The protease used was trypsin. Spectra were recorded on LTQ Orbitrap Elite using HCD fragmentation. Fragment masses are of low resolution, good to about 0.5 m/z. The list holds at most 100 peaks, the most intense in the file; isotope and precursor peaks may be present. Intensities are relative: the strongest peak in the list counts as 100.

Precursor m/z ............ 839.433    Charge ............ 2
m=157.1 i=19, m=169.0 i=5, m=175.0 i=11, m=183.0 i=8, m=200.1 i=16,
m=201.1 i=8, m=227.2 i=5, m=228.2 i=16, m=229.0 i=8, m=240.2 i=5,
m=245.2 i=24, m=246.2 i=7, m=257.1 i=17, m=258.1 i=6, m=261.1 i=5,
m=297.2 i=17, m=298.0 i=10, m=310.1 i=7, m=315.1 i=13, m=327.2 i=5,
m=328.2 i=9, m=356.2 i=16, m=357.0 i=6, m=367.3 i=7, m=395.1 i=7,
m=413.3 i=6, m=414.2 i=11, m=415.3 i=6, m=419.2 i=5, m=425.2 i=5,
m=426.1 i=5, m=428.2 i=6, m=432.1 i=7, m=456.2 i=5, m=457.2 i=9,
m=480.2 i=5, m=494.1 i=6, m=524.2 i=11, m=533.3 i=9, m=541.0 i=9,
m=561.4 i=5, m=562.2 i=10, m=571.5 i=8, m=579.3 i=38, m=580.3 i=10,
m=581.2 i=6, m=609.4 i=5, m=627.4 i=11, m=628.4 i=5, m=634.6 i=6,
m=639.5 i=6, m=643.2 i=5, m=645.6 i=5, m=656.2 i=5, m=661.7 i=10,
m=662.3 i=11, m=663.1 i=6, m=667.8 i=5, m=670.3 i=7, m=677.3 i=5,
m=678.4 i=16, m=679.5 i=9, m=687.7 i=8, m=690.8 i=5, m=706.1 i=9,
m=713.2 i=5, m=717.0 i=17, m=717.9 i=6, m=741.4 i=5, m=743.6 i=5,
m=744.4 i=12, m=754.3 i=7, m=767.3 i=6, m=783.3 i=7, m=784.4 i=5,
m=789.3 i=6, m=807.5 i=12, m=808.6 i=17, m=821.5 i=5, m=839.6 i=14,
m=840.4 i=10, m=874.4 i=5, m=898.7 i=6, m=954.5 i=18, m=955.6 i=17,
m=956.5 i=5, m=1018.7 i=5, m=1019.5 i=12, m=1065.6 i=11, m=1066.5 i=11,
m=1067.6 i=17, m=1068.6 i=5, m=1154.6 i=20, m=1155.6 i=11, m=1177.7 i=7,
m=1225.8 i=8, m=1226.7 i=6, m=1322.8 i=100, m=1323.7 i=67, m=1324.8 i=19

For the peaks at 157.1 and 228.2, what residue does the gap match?
Between the peaks lies a gap of 71.1, matching alanine (A), for which the residue mass is 71.0.

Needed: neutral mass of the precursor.
From (m/z − 1.00728) × 2 we get 1676.851 Da.

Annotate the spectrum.
175.0 y1 | 395.1 y3 | 579.3 y5 | 678.4 y6 | 807.5 y7 | 954.5 y8 | 1067.6 y9 | 1154.6 y10 | 1225.8 y11 | 1322.8 y12 | 157.1 b2 | 228.2 b3 | 356.2 b4 | 524.2 b6 | 561.4 y5-H2O | 200.1 a3 | 328.2 a4 | 425.2 a5 | 580.3 y5 iso1 | 679.5 y6 iso1 | 1068.6 y9 iso1 | 1155.6 y10 iso1 | 1226.7 y11 iso1 | 1323.7 y12 iso1

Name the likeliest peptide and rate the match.
VGAQPASLFEVPSGYR
Probability: 0.99
Also possible: n/a

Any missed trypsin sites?
Count: 0.

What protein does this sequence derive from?
DUF4412 domain-containing protein (Dvul_2378, A0A0H3AAN7, Nitratidesulfovibrio vulgaris), residues 181 to 196.

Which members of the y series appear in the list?
y1, y3, y5, y6, y7, y8, y9, y10, y11 and y12.